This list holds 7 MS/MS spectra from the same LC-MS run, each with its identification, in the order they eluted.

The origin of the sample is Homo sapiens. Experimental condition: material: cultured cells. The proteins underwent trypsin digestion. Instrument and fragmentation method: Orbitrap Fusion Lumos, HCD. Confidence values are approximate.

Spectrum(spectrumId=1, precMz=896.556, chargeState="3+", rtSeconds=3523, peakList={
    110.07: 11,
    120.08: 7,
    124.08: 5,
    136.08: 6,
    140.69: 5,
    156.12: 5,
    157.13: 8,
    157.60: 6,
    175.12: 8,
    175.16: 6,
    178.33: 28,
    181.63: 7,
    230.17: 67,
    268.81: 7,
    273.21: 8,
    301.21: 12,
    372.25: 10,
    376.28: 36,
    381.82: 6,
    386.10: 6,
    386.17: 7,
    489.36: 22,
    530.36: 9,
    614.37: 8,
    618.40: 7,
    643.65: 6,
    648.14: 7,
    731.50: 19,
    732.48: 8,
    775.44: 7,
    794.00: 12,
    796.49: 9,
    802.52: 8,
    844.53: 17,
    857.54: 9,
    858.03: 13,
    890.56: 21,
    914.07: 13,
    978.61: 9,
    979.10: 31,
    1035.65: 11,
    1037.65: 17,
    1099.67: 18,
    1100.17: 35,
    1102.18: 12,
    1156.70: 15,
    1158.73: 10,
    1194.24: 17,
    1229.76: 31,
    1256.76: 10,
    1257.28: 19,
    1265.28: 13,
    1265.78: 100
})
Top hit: (tmt)-AALEK(tmt)QEK(tmt)QLELEIK(tmt) isolated at M+1
Certainty: very high
Elemental formula: C110[13C]16H216N24[15N]4O34 | Cleavages seen: 9 of 14 | Neutral mass: 2686.646 Da (M+1 peak) | Order taken from the database: L3-E4, K5-Q9
What each peak is:
230.17	intact tag
273.21	a1
301.21	b1
372.25	b2
376.28	y1
489.36	y2
614.37	b4
618.40	y3
731.50	y4
857.54	b9^2
890.56	precursor-NH3^3
914.07	b10^2
978.61	b11^2
1099.67	b13^2
1100.17	b13^2 M+1

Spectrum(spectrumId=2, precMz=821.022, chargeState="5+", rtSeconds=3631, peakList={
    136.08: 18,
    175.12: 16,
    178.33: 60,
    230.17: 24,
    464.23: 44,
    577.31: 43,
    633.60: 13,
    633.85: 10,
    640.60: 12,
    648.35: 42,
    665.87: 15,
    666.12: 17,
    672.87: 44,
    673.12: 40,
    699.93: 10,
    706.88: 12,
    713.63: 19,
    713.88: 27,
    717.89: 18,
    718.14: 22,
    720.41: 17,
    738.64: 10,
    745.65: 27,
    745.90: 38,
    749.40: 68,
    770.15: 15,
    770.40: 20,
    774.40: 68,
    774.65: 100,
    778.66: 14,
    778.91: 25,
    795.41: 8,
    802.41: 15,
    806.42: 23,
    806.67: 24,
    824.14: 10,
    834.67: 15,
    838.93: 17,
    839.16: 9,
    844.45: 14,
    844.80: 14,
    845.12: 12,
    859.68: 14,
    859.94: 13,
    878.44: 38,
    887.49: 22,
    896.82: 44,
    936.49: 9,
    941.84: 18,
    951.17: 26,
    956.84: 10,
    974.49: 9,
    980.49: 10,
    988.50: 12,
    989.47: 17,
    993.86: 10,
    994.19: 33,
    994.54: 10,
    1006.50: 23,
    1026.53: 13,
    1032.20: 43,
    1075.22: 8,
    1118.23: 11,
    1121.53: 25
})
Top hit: (tmt)-LVYDRETGK(tmt)PK(tmt)GYGFC(cam)EYQDQETALSAMR isolated at M+1
Certainty: high
Elemental formula: C172[13C]12H286N43[15N]3O55S2 | Cleavages seen: 11 of 28 | Neutral mass: 4100.074 Da (M+1 peak) | Order taken from the database: L1-D4, R5-E17, S26-M28
What each peak is:
136.08	imm(Y)
175.12	y1
230.17	intact tag
464.23	y4
577.31	y5
648.35	y6
720.41	b4
749.40	y7
878.44	y8
896.82	b17^3
951.17	b18^3
989.47	y9-NH3
993.86	b19^3
994.19	b19^3 M+1
1006.50	y9
1032.20	b20^3
1121.53	y10

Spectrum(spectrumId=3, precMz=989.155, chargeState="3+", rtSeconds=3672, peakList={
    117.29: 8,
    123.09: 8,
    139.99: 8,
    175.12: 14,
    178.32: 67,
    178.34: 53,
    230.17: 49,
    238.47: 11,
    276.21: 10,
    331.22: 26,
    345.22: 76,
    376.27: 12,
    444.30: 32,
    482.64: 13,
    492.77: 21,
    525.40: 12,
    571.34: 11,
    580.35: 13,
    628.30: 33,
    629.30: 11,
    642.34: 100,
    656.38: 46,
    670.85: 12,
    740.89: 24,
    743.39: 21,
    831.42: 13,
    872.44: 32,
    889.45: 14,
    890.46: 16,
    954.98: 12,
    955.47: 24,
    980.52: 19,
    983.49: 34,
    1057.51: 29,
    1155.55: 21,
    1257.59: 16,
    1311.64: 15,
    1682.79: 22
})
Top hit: (tmt)-TLPN(deam)GRDALDGPAAEAEPEHSFDGLR
Certainty: high
Elemental formula: C124[13C]4H198N35[15N]O45 | Cleavages seen: 12 of 25 | Neutral mass: 2964.443 Da | Order taken from the database: P3-N4, G5-D7, A8-D10, P12-E15, P18-E19, H20-D23, G24-L25
What each peak is:
175.12	y1
230.17	intact tag
331.22	b1
345.22	y3
444.30	b2
492.77	b7^2
629.30	y11^2
642.34	b10^2
656.38	b4
670.85	b11^2
831.42	y7
890.46	b16^2
954.98	b17^2
955.47	b17^2 M+1
983.49	precursor-NH3^3
1057.51	y9
1155.55	y22^2
1257.59	y11
1682.79	y16

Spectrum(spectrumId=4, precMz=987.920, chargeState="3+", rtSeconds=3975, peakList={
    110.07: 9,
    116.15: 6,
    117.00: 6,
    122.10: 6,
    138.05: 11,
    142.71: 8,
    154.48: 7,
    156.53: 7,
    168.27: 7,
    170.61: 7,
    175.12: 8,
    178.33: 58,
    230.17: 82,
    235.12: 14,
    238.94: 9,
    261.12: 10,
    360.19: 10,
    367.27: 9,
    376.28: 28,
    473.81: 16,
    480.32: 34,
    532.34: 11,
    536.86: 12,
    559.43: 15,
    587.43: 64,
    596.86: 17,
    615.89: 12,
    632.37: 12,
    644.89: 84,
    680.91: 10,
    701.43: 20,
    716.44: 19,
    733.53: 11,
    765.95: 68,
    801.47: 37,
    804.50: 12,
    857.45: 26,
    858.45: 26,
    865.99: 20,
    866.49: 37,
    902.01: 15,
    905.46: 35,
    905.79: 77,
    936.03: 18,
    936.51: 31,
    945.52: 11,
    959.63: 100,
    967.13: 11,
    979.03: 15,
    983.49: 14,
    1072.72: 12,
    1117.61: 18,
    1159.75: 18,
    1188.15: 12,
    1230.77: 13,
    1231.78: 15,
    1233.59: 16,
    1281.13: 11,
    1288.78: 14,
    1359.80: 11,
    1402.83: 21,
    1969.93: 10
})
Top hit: (tmt)-K(tmt)PYVLNDLEAEASLPEK(tmt)K(tmt) isolated at M+1
Certainty: very high
Elemental formula: C124[13C]16H230N26[15N]4O38 | Cleavages seen: 12 of 17 | Neutral mass: 2960.738 Da (M+1 peak) | Order taken from the database: P2-V4, L5-D7, P15-E16
What each peak is:
230.17	intact tag
261.12	PY internal
360.19	PYV internal
367.27	y2^2
376.28	y1
473.81	b4^2
480.32	y4^2
536.86	y5^2
559.43	a1
587.43	b1
615.89	y7^2
644.89	b7^2
701.43	b8^2
733.53	y2
765.95	b9^2
801.47	b10^2
865.99	b11^2
866.49	b11^2 M+1
936.03	b13-H2O^2
936.51	b13-NH3^2
959.63	y4
1072.72	y5
1159.75	y6
1230.77	y7
1231.78	y7 M+1

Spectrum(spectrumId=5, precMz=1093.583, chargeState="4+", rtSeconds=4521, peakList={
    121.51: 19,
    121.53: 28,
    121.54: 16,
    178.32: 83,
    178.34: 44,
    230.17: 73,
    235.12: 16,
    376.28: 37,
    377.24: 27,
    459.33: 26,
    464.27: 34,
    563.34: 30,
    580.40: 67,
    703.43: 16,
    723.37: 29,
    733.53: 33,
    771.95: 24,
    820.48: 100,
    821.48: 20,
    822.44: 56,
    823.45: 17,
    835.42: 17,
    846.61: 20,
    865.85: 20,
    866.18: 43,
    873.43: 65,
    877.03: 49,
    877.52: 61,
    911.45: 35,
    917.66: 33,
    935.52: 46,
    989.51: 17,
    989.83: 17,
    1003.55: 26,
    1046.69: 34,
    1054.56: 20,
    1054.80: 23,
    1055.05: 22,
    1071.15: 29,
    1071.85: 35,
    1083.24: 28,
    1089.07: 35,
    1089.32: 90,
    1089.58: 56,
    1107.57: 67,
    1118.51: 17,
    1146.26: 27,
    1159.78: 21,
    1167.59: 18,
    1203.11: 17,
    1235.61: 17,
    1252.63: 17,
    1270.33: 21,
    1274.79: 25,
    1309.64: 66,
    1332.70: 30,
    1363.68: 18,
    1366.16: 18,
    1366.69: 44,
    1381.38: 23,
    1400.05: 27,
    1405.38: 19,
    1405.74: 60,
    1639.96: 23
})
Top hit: (tmt)-FSVC(cam)VLGDQQHC(cam)DEAK(tmt)AVDIPHMDIEALK(tmt)K(tmt) isolated at M+1
Certainty: very high
Elemental formula: C180[13C]16H317N45[15N]4O56S3 | Cleavages seen: 21 of 29 | Neutral mass: 4370.303 Da (M+1 peak) | Order taken from the database: G7-D8, H11-D13, E14-D19
What each peak is:
230.17	intact tag
235.12	PH internal
376.28	y1
377.24	b1
459.33	y4^2
464.27	b2
563.34	b3
580.40	y6^2
703.43	y8^2
723.37	b4
733.53	y2
771.95	y9^2
820.48	y10^2
822.44	b5
846.61	y3
865.85	y17^3
866.18	y17^3 M+1
873.43	b19^3
877.03	y11^2
877.52	y11^2 M+1
917.66	y4
935.52	b6
1046.69	y5
1089.07	precursor-NH3^4
1089.32	precursor-NH3^4 M+1
1089.58	precursor-NH3^4 M+2
1107.57	b8
1159.78	y6
1235.61	b9
1274.79	y7
1309.64	b19^2
1363.68	b10
1366.16	b20^2
1639.96	y10

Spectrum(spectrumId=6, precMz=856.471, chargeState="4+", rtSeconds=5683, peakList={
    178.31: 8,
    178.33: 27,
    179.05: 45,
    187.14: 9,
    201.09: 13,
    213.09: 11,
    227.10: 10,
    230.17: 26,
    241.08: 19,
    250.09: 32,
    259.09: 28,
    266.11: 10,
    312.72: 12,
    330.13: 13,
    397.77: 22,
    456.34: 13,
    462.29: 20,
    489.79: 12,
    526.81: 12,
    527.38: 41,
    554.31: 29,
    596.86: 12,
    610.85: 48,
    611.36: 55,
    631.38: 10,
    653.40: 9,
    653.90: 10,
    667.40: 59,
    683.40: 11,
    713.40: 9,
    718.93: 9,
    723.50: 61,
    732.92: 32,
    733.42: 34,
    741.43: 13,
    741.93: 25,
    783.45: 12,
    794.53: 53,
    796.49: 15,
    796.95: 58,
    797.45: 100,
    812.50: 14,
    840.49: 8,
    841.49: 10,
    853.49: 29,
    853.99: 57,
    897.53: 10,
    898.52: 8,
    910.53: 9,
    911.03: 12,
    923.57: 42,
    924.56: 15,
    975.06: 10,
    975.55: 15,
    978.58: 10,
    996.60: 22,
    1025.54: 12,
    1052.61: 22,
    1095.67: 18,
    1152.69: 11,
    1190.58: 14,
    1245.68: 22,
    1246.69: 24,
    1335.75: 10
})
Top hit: IC(cam)K(tmt)PLHELIMQLLEETPEEK(tmt)QTTIA
Certainty: high
Elemental formula: C146[13C]8H258N34[15N]2O46S2 | Cleavages seen: 9 of 24 | Neutral mass: 3421.855 Da | Order taken from the database: I1-K3, P4-H6, L13-T16, P17-A25
What each peak is:
230.17	intact tag
489.79	b6^2
554.31	b7^2
610.85	b8^2
611.36	b8^2 M+1
631.38	b3
667.40	b9^2
713.40	PEEK(tmt) internal
732.92	b10^2
733.42	b10^2 M+1
796.95	b11^2
797.45	b11^2 M+1
853.49	b12^2
853.99	b12^2 M+1
978.58	b6
1245.68	y9
1246.69	y9 M+1

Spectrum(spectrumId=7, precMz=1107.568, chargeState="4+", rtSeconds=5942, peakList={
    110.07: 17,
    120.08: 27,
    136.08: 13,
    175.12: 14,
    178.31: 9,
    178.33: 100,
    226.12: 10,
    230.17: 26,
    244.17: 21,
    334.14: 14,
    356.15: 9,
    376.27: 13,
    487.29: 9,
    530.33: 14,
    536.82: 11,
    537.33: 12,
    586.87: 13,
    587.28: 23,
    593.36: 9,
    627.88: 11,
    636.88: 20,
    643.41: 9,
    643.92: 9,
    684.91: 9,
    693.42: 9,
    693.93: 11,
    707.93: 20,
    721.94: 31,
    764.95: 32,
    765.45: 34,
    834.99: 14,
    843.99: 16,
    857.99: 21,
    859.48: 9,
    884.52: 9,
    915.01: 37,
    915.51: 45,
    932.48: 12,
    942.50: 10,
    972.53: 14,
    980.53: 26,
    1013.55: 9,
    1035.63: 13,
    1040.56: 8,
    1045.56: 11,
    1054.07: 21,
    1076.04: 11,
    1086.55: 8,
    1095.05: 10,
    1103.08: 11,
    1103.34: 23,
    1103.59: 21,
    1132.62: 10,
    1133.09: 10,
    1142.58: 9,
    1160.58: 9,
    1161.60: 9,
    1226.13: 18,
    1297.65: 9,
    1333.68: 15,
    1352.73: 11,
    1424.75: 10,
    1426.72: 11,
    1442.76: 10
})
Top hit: (tmt)-LTK(tmt)EEILENWNMFVGSQATNYGEDLTK(tmt)NHDEL isolated at M+1
Certainty: high
Elemental formula: C187[13C]12H308N45[15N]3O63S | Cleavages seen: 10 of 31 | Neutral mass: 4426.243 Da (M+1 peak) | Order taken from the database: L1-E5, G15-L32
What each peak is:
110.07	imm(H)
120.08	imm(F)
136.08	imm(Y)
230.17	intact tag
530.33	b5^2
586.87	b6^2
643.41	b7^2
707.93	b8^2
764.95	b9^2
765.45	b9^2 M+1
857.99	b10^2
915.01	b11^2
915.51	b11^2 M+1
980.53	b12^2
1045.56	b13-NH3^2
1054.07	b13^2
1103.59	b14^2
1160.58	y19^2